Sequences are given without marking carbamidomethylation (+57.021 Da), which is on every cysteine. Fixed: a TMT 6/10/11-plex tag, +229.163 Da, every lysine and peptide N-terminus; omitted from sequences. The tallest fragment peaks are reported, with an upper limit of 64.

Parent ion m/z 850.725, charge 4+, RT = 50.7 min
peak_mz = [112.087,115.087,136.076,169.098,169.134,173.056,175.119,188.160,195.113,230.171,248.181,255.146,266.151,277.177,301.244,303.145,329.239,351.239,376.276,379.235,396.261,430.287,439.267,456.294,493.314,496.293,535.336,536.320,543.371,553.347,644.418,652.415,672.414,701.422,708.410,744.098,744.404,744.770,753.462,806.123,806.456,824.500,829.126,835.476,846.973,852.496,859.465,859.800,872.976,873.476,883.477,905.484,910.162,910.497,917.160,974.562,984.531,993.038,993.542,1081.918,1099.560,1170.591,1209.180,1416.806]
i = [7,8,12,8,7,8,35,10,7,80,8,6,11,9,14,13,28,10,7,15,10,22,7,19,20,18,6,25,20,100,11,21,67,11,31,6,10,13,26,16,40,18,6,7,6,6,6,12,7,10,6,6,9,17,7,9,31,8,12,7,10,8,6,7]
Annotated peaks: 112.087 = imm R-NH3 | 136.076 = imm Y | 169.098 = internal PA | 175.119 = y1 | 195.113 = internal PP | 230.171 = cleaved tag | 266.151 = internal PPA | 277.177 = y5^2+ | 301.244 = a1 | 329.239 = b1 | 379.235 = internal PPAI | 430.287 = b2 | 439.267 = y4-NH3 | 456.294 = y4 | 496.293 = b6^2+ | 536.320 = y5-NH3 | 543.371 = b3 | 553.347 = y5 | 644.418 = a4 | 652.415 = y6 | 672.414 = b4 | 708.410 = b10^2+ | 744.098 = b15^3+ | 753.462 = y7 | 806.123 = b17^3+ | 806.456 = b17^3+ M+1 | 824.500 = y8 | 835.476 = b5 | 859.465 = b18^3+ | 859.800 = b18^3+ M+1 | 910.162 = y22^3+ | 910.497 = y22^3+ M+1 | 984.531 = y9 | 993.038 = y16^2+ | 993.542 = y16^2+ M+1 | 1099.560 = y10 | 1170.591 = y11
Possible sequences: {"VTLEYRPVIDKTLNEADCATVPPAIR": "99%"}
Modified residues: only the fixed ones
Elemental formula: C145[13C]8H253N37[15N]2O45S
Monoisotopic mass: 3398.8638 Da
Cleavages seen: 16 of 25
Protein match: Succinate dehydrogenase [ubiquinone] flavoprotein subunit, mitochondrial (Sdha, Q8K2B3)
Residues: 637-662
Taxon: Mus musculus

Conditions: organism=Mus musculus. Conditions of this sample: strain: C57BL/6 background; material: tibialis anterior muscle; health: mixed: healthy and Duchenne muscular dystrophy models; time: 80 weeks of age; multiplexed genotypes: wild type, mdx, mdx52 (3 mice each); fraction: IEF fraction 67. Digest: trypsin. Mass spectrometer Q Exactive, fragmentation HCD.